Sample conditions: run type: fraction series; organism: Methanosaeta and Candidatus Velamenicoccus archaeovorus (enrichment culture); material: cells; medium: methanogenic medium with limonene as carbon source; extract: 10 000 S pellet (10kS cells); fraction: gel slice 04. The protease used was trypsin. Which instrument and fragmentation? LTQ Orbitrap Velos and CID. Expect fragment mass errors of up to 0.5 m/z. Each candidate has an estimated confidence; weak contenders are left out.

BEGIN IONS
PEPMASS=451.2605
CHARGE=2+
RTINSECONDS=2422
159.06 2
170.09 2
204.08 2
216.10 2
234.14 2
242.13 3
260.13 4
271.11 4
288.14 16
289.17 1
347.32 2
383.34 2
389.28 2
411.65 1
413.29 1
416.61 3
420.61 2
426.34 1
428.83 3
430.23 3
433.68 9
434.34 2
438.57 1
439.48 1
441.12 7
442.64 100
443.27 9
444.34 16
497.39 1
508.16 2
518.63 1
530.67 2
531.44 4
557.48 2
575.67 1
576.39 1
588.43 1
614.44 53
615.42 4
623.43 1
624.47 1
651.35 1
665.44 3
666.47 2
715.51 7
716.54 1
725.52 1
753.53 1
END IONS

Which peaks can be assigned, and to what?
- y2 +SK, 234.14
- y4 +PL, 444.34
- y6 +GI, 614.44
- y7 +T, 715.51
- b2 +WT, 288.14
- y2-H2O, 216.10
- b2-NH3, 271.11
- a2, 260.13
- a4, 430.23
- precursor-H2O++, 442.64
- y6 M+1, 615.42
- y7 M+1, 716.54

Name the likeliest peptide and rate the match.
WTGIPLSK, 99%

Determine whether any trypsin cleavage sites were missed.
None were missed.

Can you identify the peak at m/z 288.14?
What appears at m/z 288.14 is b2, namely the first 2 residues (WT), charge 1+.